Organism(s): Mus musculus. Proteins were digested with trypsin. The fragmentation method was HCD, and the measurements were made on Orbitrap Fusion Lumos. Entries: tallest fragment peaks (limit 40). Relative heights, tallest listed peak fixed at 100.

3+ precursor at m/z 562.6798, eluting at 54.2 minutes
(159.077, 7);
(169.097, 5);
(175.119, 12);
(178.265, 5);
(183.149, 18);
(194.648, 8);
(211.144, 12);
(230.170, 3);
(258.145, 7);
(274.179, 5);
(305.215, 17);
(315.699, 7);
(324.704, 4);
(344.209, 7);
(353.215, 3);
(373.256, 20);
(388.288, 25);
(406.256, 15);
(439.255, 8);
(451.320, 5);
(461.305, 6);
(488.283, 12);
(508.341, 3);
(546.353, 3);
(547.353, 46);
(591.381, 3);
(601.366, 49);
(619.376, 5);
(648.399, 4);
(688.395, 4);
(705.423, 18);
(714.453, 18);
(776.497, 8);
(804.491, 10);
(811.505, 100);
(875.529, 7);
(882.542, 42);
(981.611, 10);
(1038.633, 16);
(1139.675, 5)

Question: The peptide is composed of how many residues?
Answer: Number of residues: 13.

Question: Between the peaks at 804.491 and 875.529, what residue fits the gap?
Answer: The two peaks differ by 71.038; this matches alanine (A), residue mass 71.037.

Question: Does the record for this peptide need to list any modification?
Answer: Yes, report a TMTpro tag on K2.

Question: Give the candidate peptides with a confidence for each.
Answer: NK[TMTpro]TGVAPIIDVVR (99%)

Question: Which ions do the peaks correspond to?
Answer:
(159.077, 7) [TG internal];
(169.097, 5) [AP internal];
(175.119, 12) [y1];
(178.265, 5) [?];
(183.149, 18) [PI-CO internal];
(194.648, 8) [?];
(211.144, 12) [PI internal];
(230.170, 3) [?];
(258.145, 7) [TGV internal];
(274.179, 5) [b2++];
(305.215, 17) [intact tag];
(315.699, 7) [b3-H2O++];
(324.704, 4) [b3++];
(344.209, 7) [b4-H2O++];
(353.215, 3) [b4++];
(373.256, 20) [y3];
(388.288, 25) [?];
(406.256, 15) [y7++];
(439.255, 8) [PIID internal];
(451.320, 5) [?];
(461.305, 6) [?];
(488.283, 12) [y4];
(508.341, 3) [?];
(546.353, 3) [?];
(547.353, 46) [b2];
(591.381, 3) [K[TMTpro]TG internal];
(601.366, 49) [y5];
(619.376, 5) [?];
(648.399, 4) [b3];
(688.395, 4) [b4-NH3];
(705.423, 18) [b4];
(714.453, 18) [y6];
(776.497, 8) [a5];
(804.491, 10) [b5];
(811.505, 100) [y7];
(875.529, 7) [b6];
(882.542, 42) [y8];
(981.611, 10) [y9];
(1038.633, 16) [y10];
(1139.675, 5) [y11]

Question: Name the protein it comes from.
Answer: Large ribosomal subunit protein uL15 (Rpl27a, P14115), residues 93 to 105.

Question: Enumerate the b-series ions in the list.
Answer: b2, b3, b4, b5 and b6.